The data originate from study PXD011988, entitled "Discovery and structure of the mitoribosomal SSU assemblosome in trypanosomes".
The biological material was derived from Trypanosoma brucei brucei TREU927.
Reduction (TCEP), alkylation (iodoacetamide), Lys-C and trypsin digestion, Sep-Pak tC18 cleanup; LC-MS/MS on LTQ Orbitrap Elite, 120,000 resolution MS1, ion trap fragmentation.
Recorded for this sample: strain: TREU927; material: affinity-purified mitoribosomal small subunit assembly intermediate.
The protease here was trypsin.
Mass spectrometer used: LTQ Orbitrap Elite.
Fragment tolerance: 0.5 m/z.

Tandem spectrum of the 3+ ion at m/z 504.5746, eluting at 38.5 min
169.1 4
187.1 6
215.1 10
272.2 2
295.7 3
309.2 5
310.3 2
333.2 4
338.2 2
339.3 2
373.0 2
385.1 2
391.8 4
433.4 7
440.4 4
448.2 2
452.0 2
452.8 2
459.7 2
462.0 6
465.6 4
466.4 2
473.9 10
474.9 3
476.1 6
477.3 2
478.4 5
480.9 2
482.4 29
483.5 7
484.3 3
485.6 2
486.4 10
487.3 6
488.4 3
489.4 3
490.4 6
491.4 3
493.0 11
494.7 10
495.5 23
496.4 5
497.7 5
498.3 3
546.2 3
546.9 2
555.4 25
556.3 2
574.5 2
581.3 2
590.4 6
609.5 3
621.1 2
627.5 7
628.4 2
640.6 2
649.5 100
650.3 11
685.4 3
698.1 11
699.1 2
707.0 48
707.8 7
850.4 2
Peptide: no peptide assigned
Observed mass: 1510.702 Da